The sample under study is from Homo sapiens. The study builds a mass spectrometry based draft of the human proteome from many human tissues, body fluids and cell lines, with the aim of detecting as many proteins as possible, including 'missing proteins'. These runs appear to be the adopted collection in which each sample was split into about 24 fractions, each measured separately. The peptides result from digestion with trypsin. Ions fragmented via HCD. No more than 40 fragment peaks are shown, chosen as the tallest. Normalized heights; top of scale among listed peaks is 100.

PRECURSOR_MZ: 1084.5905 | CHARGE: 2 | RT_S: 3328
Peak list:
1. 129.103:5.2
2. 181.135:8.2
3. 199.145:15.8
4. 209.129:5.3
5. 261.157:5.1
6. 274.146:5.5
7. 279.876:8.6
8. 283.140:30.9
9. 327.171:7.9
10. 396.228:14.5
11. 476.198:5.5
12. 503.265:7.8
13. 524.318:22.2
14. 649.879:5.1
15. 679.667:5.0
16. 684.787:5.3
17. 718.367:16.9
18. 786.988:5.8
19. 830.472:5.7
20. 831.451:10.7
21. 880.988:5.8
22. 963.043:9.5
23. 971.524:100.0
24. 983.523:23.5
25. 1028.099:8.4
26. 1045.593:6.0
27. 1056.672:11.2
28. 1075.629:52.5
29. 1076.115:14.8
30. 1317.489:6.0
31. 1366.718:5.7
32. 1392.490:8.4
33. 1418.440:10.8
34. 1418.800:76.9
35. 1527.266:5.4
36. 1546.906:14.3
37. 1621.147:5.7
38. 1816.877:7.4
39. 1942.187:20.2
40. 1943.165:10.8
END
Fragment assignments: y3 +GGK = 261.157, y5 +NQ = 503.265, y15 2+ = 830.472, y18 2+ +PGQ = 971.524, y1-H2O = 129.103, b2-H2O = 209.129, a2 = 199.145, int PGQ = 283.140, int PGQLK = 524.318
Potential peptides: {"[Acetyl]-ALPGQLKPFETLLSQNQGGK": "60%"}